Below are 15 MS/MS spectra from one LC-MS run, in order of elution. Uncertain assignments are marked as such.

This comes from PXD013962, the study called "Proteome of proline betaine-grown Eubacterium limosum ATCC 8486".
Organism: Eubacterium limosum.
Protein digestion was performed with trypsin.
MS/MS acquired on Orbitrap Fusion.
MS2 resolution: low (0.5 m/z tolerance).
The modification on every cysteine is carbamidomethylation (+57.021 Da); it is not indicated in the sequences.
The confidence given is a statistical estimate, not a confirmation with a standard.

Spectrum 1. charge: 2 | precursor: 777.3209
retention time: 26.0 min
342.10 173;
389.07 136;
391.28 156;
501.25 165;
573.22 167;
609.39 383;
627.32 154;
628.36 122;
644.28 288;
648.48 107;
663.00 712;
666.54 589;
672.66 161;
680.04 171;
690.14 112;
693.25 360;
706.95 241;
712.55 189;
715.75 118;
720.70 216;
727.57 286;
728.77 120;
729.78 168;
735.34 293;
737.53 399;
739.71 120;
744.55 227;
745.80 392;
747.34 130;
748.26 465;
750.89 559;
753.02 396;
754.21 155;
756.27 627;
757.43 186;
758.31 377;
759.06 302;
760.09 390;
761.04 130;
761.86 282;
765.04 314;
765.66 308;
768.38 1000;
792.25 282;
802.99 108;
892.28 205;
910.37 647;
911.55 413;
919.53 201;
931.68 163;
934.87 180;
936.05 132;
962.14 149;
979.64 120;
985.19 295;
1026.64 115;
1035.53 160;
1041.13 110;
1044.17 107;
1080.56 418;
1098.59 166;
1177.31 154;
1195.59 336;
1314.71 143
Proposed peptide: DNEDGLEN(deam)FQTDR, good
Intensity explained: 31%
Species: Eubacterium limosum
Observed mass: 1552.627 Da
Order not shown by the fragments: D1-N2, G5-L6, E7-N8, T11-R13
Explained peaks: 391.28 = y3, 666.54 = y5, 910.37 = y7, 1080.56 = y9, 1195.59 = y10, 663.00 = y11++, 644.28 = b6, 1035.53 = b9, 501.25 = y4-H2O, 342.10 = b3-NH3, 627.32 = b6-NH3, 768.38 = precursor-H2O++, 911.55 = y7 isotope

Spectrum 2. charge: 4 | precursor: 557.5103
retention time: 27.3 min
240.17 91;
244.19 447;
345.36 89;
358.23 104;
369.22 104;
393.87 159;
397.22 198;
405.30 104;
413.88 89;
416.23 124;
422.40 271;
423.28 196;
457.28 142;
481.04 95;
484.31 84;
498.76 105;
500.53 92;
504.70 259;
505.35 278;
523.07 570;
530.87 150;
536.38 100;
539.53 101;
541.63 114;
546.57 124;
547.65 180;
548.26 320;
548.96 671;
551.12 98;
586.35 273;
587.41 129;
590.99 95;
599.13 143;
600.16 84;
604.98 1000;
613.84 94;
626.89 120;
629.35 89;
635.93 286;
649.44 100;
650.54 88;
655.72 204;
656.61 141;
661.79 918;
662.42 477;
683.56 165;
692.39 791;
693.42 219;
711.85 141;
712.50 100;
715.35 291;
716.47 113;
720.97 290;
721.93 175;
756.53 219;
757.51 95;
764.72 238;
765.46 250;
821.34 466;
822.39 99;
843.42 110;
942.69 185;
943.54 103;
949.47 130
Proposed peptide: EEGVCDGAHIMAIGAEENVPK as its M+1 isotope, firm
Intensity explained: 36%
Observed mass: 2226.012 Da (M+1 peak)
Order not shown by the fragments: E1-V4, C5-A12, P20-K21
Explained peaks: 244.19 = y2, 457.28 = y4, 586.35 = y5, 715.35 = y6, 843.42 = y8, 604.98 = y17+++, 635.93 = b12++, 692.39 = b13++, 720.97 = b14++, 756.53 = b15++, 821.34 = b16++, 942.69 = b18++, 397.22 = b4-H2O, 587.41 = y5 isotope, 716.47 = y6 isotope

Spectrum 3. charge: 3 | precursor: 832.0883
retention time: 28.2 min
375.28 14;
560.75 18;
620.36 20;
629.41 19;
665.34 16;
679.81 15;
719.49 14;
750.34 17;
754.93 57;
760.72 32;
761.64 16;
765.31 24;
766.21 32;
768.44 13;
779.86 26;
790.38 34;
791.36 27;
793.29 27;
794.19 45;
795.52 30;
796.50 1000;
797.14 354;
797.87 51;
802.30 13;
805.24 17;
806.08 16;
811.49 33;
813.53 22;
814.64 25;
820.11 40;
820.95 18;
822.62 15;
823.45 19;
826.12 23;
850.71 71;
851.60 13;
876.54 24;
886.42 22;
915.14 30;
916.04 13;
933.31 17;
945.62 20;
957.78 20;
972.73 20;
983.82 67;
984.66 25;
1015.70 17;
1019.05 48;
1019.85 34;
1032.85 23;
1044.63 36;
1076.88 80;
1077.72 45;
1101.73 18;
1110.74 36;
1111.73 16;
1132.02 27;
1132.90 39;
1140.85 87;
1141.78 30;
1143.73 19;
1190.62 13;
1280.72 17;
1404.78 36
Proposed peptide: NVQDAHEGIRPSSVFNLPEEVR as its M+1 isotope, firm
Intensity explained: 16%
Species: Eubacterium limosum
Observed mass: 2493.243 Da (M+1 peak)
Order not shown by the fragments: N1-V2, G8-I9, R10-N16, L17-E20, V21-R22
Explained peaks: 765.31 = y13++, 850.71 = y15++, 915.14 = y16++, 983.82 = y17++, 1019.05 = y18++, 1076.88 = y19++, 1140.85 = y20++, 794.19 = b7, 876.54 = b16++, 1110.74 = b20++

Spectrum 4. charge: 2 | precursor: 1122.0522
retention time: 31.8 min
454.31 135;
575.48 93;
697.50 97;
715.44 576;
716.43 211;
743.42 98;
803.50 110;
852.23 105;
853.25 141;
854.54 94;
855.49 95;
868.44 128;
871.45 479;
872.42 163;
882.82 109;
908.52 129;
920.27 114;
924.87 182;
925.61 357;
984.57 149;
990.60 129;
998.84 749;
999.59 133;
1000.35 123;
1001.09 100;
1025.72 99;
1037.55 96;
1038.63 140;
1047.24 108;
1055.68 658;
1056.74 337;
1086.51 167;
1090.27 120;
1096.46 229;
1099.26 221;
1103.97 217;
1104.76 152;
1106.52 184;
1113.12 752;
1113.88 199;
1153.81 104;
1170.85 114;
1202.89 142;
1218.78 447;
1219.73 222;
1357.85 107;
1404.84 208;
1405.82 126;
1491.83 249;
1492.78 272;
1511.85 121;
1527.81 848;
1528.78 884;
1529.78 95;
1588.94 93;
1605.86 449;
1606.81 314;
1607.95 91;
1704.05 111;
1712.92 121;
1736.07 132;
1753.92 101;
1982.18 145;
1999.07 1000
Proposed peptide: FVFNENSWYALRPSGTEPK as its M+1 isotope, firm
Intensity explained: 59%
Observed mass: 2242.090 Da (M+1 peak)
Order not shown by the fragments: F1-V2, F3-E5, P13-E17, P18-K19
Explained peaks: 715.44 = y7, 871.45 = y8, 984.57 = y9, 1055.68 = y10, 1218.78 = y11, 1404.84 = y12, 1491.83 = y13, 1605.86 = y14, 803.50 = y14++, 998.84 = y17++, 1527.81 = b12, 1999.07 = b17, 697.50 = y7-H2O, 854.54 = y8-NH3, 1038.63 = y10-NH3, 1588.94 = y14-NH3, 716.43 = y7 isotope, 872.42 = y8 isotope, 1056.74 = y10 isotope, 1219.73 = y11 isotope, 1405.82 = y12 isotope, 1492.78 = y13 isotope, 1528.78 = b12 isotope, 1606.81 = y14 isotope

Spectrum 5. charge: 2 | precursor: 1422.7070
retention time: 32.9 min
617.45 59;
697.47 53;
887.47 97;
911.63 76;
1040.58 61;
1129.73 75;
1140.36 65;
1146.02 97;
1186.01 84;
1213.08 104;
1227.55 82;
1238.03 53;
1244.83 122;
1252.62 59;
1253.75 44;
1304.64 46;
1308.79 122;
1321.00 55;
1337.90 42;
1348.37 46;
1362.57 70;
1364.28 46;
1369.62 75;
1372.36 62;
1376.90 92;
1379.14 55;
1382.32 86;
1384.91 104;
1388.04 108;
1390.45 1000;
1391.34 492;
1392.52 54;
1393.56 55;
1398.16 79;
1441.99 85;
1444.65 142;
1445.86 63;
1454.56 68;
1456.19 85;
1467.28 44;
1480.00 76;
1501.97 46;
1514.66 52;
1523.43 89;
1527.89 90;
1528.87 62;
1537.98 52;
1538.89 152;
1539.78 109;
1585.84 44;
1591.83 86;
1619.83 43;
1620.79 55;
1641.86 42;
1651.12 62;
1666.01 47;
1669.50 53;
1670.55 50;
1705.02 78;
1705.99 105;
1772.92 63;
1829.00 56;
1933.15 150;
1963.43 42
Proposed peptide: AGVKPEDVDEVLM(ox)GCVLQAAQGQSVAR as its M+1 isotope, firm
Intensity explained: 24%
Species: Eubacterium limosum
Observed mass: 2843.399 Da (M+1 peak)
Order not shown by the fragments: A1-V3, P5-D7, V8-D9, V16-L17, A19-Q21, G22-R27
Explained peaks: 617.45 = y6, 887.47 = y9, 1227.55 = y12, 1388.04 = y13, 1444.65 = y14, 1591.83 = y15, 1705.02 = y16, 1933.15 = y18, 1244.83 = y23++, 1308.79 = y24++, 697.47 = b7, 911.63 = b9, 1040.58 = b10, 1252.62 = b12, 1829.00 = b17, 1369.62 = y13-H2O, 1253.75 = b12 isotope

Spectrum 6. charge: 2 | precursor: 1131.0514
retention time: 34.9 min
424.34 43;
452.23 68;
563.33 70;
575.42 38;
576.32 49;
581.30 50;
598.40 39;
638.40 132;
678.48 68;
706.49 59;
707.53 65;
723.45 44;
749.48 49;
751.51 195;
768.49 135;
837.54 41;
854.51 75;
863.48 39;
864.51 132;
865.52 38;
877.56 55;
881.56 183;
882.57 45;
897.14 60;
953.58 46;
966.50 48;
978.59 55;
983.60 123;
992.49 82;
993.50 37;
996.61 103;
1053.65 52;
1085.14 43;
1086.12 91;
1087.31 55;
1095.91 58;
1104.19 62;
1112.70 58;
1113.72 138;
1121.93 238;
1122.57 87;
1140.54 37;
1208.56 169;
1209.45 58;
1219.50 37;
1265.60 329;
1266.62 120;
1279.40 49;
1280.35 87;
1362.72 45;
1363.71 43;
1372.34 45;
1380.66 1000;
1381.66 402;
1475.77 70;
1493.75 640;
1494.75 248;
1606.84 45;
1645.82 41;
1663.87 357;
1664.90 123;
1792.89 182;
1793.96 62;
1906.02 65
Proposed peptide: QNIIEGILN(deam)GSEDQADTLMAK, firm
Intensity explained: 78%
Observed mass: 2260.088 Da
Order not shown by the fragments: Q1-I3, T17-K21
Explained peaks: 563.33 = y5, 678.48 = y6, 749.48 = y7, 877.56 = y8, 992.49 = y9, 1208.56 = y11, 1265.60 = y12, 1380.66 = y13, 1493.75 = y14, 1606.84 = y15, 1663.87 = y16, 1792.89 = y17, 897.14 = y17++, 1906.02 = y18, 953.58 = y18++, 598.40 = b5, 768.49 = b7, 881.56 = b8, 996.61 = b9, 1053.65 = b10, 1140.54 = b11, 1362.72 = y13-H2O, 1475.77 = y14-H2O, 1645.82 = y16-H2O, 452.23 = b4-NH3, 581.30 = b5-NH3, 638.40 = b6-NH3, 751.51 = b7-NH3, 863.48 = b8-H2O, 864.51 = b8-NH3, 978.59 = b9-H2O, 1112.70 = a11, 1121.93 = precursor-H2O++, 865.52 = b8-NH3 isotope, 882.57 = b8 isotope, 993.50 = y9 isotope, 1209.45 = y11 isotope, 1266.62 = y12 isotope, 1381.66 = y13 isotope, 1664.90 = y16 isotope, 1793.96 = y17 isotope

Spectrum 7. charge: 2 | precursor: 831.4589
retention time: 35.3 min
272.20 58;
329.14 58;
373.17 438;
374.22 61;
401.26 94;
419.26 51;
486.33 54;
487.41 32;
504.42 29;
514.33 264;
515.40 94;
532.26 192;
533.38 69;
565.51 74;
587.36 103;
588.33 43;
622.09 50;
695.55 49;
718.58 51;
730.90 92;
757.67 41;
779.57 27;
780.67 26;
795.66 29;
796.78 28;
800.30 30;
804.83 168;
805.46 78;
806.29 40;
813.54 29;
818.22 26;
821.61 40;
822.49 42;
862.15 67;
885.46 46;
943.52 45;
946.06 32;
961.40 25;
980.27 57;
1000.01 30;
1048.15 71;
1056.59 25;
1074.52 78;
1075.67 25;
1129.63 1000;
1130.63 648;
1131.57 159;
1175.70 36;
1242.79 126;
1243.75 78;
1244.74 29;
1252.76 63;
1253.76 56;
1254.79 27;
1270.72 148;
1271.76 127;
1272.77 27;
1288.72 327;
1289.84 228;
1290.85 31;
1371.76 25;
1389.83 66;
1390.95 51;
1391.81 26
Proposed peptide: TVAFLPSNLMTITPR as its M+1 isotope, firm
Intensity explained: 71%
Observed mass: 1660.903 Da (M+1 peak)
Order not shown by the fragments: T1-V2, A3-F4, P6-L9, T13-R15
Explained peaks: 373.17 = y3, 486.33 = y4, 587.36 = y5, 718.58 = y6, 1129.63 = y10, 565.51 = y10++, 1242.79 = y11, 622.09 = y11++, 730.90 = y13++, 419.26 = b4, 532.26 = b5, 943.52 = b9, 1074.52 = b10, 1175.70 = b11, 1288.72 = b12, 401.26 = b4-H2O, 514.33 = b5-H2O, 1056.59 = b10-H2O, 1270.72 = b12-H2O, 504.42 = a5, 374.22 = y3 isotope, 515.40 = b5-H2O isotope, 533.38 = b5 isotope, 588.33 = y5 isotope, 1075.67 = b10 isotope, 1130.63 = y10 isotope, 1243.75 = y11 isotope, 1289.84 = b12 isotope

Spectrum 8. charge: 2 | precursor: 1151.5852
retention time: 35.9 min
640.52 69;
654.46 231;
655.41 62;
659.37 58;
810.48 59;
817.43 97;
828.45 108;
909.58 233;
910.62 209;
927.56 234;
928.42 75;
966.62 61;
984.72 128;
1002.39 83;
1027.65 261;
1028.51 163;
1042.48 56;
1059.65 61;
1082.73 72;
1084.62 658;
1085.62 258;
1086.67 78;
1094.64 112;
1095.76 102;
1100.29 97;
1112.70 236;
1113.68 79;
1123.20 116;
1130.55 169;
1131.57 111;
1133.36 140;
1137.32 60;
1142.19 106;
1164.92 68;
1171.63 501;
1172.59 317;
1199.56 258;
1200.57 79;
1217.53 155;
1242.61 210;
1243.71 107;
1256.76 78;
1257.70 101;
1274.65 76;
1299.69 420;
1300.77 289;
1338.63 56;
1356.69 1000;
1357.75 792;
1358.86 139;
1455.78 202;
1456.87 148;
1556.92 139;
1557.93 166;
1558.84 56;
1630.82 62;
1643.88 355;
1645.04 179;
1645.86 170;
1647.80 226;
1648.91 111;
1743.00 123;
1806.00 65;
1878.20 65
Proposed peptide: GVGMTLVSTVGGASGPLYGTAFMK as its M+1 isotope, firm
Intensity explained: 80%
Observed mass: 2301.156 Da (M+1 peak)
Order not shown by the fragments: G1-L6, P16-L17, G19-T20, A21-K24
Explained peaks: 654.46 = y6, 817.43 = y7, 1027.65 = y9, 1084.62 = y10, 1171.63 = y11, 1242.61 = y12, 1299.69 = y13, 1356.69 = y14, 1455.78 = y15, 1556.92 = y16, 1643.88 = y17, 1743.00 = y18, 1059.65 = b12, 1130.55 = b13, 1217.53 = b14, 1274.65 = b15, 1647.80 = b18, 1806.00 = b20, 1338.63 = y14-H2O, 640.52 = b7-H2O, 828.45 = b9-H2O, 927.56 = b10-H2O, 1112.70 = b13-H2O, 1199.56 = b14-H2O, 1256.76 = b15-H2O, 1630.82 = b18-NH3, 1142.19 = precursor-H2O++, 655.41 = y6 isotope, 928.42 = b10-H2O isotope, 1028.51 = y9 isotope, 1085.62 = y10 isotope, 1113.68 = b13-H2O isotope, 1131.57 = b13 isotope, 1172.59 = y11 isotope, 1200.57 = b14-H2O isotope, 1243.71 = y12 isotope, 1300.77 = y13 isotope, 1357.75 = y14 isotope, 1456.87 = y15 isotope, 1557.93 = y16 isotope, 1645.04 = y17 isotope, 1648.91 = b18 isotope

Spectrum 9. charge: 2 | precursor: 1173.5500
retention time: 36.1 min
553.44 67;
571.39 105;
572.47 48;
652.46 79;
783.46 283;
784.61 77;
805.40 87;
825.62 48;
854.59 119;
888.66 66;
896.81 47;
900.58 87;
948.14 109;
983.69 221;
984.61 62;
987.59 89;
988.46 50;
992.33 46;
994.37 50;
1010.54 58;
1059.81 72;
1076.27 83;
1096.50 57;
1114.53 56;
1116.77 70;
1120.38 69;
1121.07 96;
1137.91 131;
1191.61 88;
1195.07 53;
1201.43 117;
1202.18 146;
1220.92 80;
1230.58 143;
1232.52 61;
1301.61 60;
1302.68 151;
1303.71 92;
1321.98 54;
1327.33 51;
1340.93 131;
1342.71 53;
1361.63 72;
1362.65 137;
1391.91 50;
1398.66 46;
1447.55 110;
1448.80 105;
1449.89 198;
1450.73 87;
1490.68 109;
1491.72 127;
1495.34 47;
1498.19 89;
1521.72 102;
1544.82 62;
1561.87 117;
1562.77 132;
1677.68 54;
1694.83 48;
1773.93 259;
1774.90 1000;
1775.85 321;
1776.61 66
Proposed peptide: VGADEVPDIFAGYADTAYQVDK as its M+2 isotope, fair; alternatively VGADEVPDIFAGYADTAYQ(deam)VDK as its M+1 isotope, speculative
Observed mass: 2345.085 Da (M+2 peak)
Explained peaks under the best match: 652.46 = y5, 1010.54 = y9, 1230.58 = y11, 1301.61 = y12, 1448.80 = y13, 1561.87 = y14, 1773.93 = y16, 571.39 = b6, 783.46 = b8, 1544.82 = y14-NH3, 553.44 = b6-H2O, 1096.50 = b11-H2O, 572.47 = b6 isotope, 784.61 = b8 isotope, 1562.77 = y14 isotope

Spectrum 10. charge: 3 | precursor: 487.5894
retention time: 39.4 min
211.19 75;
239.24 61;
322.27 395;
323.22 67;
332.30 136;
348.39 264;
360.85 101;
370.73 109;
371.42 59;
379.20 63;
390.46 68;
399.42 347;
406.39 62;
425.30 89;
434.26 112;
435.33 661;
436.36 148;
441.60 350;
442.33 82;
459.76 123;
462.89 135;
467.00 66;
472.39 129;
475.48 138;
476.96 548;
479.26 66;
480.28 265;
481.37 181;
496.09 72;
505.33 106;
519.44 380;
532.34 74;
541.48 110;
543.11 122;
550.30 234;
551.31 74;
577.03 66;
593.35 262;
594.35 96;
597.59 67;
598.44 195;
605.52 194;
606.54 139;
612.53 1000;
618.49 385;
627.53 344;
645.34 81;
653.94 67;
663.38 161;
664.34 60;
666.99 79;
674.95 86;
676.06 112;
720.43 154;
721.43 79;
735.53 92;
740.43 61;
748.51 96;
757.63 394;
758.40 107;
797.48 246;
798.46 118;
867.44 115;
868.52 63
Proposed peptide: TYGDLLGFLTTMK as its M+1 isotope, firm
Intensity explained: 34%
Observed mass: 1459.746 Da (M+1 peak)
Order not shown by the fragments: T1-Y2, D4-L5, T11-K13
Explained peaks: 379.20 = y3, 480.28 = y4, 593.35 = y5, 740.43 = y6, 370.73 = y6++, 797.48 = y7, 399.42 = y7++, 598.44 = y11++, 322.27 = b3, 550.30 = b5, 663.38 = b6, 332.30 = b6++, 720.43 = b7, 360.85 = b7++, 867.44 = b8, 434.26 = b8++, 541.48 = b10++, 645.34 = b6-H2O, 425.30 = b8-H2O++, 551.31 = b5 isotope, 594.35 = y5 isotope, 664.34 = b6 isotope, 721.43 = b7 isotope, 798.46 = y7 isotope, 868.52 = b8 isotope

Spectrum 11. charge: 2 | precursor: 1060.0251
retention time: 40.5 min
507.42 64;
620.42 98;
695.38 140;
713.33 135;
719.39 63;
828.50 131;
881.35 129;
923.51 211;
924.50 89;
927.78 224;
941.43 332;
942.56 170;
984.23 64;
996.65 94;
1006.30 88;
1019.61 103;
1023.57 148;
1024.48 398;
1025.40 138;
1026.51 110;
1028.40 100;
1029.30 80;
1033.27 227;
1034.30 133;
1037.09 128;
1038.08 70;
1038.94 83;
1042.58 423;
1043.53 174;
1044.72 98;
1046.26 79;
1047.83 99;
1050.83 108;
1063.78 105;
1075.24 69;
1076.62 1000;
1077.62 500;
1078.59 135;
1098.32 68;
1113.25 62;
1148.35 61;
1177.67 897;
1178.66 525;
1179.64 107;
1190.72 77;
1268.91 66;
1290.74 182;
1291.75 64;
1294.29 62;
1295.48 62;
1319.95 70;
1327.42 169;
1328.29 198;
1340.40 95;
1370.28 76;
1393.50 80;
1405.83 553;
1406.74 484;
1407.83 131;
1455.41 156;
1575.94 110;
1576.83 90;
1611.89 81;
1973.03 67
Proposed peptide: TYYDGIDITPEMVINFVK as its M+1 isotope, firm
Intensity explained: 66%
Observed mass: 2118.036 Da (M+1 peak)
Order not shown by the fragments: T1-Y2, Y3-D4, G5-I6, P10-M12, N15-K18
Explained peaks: 507.42 = y4, 620.42 = y5, 719.39 = y6, 1076.62 = y9, 1177.67 = y10, 1290.74 = y11, 1405.83 = y12, 1575.94 = y14, 927.78 = y16++, 713.33 = b6, 828.50 = b7, 941.43 = b8, 1042.58 = b9, 1611.89 = b14, 695.38 = b6-H2O, 923.51 = b8-H2O, 1024.48 = b9-H2O, 1050.83 = precursor-H2O++, 924.50 = b8-H2O isotope, 942.56 = b8 isotope, 1025.40 = b9-H2O isotope, 1043.53 = b9 isotope, 1077.62 = y9 isotope, 1178.66 = y10 isotope, 1291.75 = y11 isotope, 1406.74 = y12 isotope, 1576.83 = y14 isotope

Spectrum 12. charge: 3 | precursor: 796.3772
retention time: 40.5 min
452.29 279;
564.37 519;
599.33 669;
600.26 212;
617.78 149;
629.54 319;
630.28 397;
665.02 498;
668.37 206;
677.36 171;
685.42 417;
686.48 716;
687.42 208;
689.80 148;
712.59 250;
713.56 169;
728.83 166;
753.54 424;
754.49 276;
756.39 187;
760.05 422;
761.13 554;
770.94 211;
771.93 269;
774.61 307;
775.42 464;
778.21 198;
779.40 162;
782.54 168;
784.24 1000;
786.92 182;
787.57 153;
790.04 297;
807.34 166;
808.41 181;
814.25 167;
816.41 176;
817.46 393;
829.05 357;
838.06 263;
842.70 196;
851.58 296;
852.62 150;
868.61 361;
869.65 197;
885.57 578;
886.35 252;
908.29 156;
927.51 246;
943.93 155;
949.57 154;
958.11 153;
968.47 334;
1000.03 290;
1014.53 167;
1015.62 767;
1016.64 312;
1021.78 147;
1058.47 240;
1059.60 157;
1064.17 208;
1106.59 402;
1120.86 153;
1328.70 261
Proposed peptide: NCILALADDENVMQSLFNYR as its M+1 isotope, firm
Intensity explained: 33%
Observed mass: 2386.110 Da (M+1 peak)
Order not shown by the fragments: N1-I3, D8-V12, Q14-S15, N18-Y19
Explained peaks: 452.29 = y3, 599.33 = y4, 712.59 = y5, 927.51 = y7, 1058.47 = y8, 851.58 = y14++, 908.29 = y15++, 943.93 = y16++, 1000.03 = y17++, 685.42 = b6, 756.39 = b7, 1328.70 = b12, 665.02 = b12++, 838.06 = b15++, 1106.59 = b19++, 668.37 = b6-NH3, 829.05 = b15-H2O++, 885.57 = b16-H2O++, 600.26 = y4 isotope, 1059.60 = y8 isotope

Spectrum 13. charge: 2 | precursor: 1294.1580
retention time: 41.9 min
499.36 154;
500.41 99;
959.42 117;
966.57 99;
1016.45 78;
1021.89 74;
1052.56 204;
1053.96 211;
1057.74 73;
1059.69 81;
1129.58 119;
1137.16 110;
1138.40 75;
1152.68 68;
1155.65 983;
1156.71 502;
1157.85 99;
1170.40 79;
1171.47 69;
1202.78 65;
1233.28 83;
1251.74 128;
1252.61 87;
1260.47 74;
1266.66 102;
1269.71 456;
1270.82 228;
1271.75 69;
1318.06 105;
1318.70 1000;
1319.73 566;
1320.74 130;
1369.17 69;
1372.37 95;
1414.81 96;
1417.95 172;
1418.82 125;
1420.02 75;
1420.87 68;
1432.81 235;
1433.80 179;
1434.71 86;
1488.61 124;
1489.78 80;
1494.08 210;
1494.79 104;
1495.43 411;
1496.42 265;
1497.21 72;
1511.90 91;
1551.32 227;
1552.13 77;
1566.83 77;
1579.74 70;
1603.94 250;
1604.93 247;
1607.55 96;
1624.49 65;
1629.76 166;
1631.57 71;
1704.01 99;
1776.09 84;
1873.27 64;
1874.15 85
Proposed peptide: AADALSWGLVN(deam)AVYPADELMPAALK, good
Intensity explained: 52%
Observed mass: 2586.301 Da
Order not shown by the fragments: A1-V10, N11-A12, P15-M20, P21-K25
Explained peaks: 499.36 = y5, 1155.65 = y11, 1318.70 = y12, 1417.95 = y13, 1603.94 = y15, 1269.71 = b13, 1432.81 = b14, 966.57 = b10-H2O, 1152.68 = b12-H2O, 1251.74 = b13-H2O, 1414.81 = b14-H2O, 1156.71 = y11 isotope, 1252.61 = b13-H2O isotope, 1270.82 = b13 isotope, 1319.73 = y12 isotope, 1418.82 = y13 isotope, 1433.80 = b14 isotope, 1604.93 = y15 isotope

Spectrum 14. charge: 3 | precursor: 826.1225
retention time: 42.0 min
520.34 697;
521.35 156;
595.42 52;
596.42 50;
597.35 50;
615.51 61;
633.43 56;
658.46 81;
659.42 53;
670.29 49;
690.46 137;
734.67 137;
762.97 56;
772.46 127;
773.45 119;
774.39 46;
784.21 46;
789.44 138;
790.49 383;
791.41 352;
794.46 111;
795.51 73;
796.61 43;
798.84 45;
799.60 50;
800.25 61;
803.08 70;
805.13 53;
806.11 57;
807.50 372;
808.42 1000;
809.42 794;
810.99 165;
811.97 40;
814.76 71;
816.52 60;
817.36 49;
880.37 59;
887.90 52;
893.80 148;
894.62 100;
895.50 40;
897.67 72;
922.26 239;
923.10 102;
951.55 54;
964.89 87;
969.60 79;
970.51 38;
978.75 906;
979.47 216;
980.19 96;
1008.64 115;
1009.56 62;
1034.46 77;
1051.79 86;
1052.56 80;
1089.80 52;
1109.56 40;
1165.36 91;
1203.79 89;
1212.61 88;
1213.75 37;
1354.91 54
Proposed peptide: ALLSDGLNLTEINLGGGFGIPYLK as its M+1 isotope, good
Intensity explained: 37%
Species: Eubacterium limosum
Observed mass: 2475.346 Da (M+1 peak)
Order not shown by the fragments: A1-L3, S4-L7, N8-L9, T10-N13, G16-F18, P21-L23
Explained peaks: 520.34 = y4, 633.43 = y5, 690.46 = y6, 951.55 = y9, 1008.64 = y10, 1089.80 = y21++, 670.29 = b7, 897.67 = b9, 1354.91 = b13, 734.67 = b14++, 762.97 = b15++, 893.80 = b18++, 922.26 = b19++, 978.75 = b20++, 1165.36 = b23++, 615.51 = y5-H2O, 1109.56 = b11-H2O, 810.99 = b17-H2O++, 521.35 = y4 isotope, 1009.56 = y10 isotope

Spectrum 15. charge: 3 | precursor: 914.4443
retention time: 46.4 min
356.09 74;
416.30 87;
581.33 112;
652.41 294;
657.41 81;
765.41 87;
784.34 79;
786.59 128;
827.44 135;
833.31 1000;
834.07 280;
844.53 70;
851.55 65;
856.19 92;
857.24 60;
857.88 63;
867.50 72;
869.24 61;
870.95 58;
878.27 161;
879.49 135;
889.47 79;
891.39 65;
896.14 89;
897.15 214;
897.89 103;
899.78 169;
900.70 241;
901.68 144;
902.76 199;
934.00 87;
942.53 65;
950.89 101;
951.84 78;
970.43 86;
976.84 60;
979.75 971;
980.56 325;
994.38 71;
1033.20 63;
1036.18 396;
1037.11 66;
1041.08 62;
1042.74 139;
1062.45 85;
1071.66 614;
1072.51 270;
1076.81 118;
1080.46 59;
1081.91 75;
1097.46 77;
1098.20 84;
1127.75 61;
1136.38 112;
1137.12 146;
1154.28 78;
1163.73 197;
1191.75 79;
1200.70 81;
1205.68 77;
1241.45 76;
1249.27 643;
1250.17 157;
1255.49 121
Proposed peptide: ENPEEAIGTILLCTIECDLHDIGK as its M+1 isotope, good
Intensity explained: 46%
Observed mass: 2740.311 Da (M+1 peak)
Order not shown by the fragments: E1-N2, I10-K24
Explained peaks: 900.70 = y15++, 950.89 = y16++, 979.75 = y17++, 1036.18 = y18++, 1071.66 = y19++, 1136.38 = y20++, 1200.70 = y21++, 1249.27 = y22++, 833.31 = y22+++, 1191.75 = y21-H2O++, 581.33 = b5-H2O, 652.41 = b6-H2O, 765.41 = b7-H2O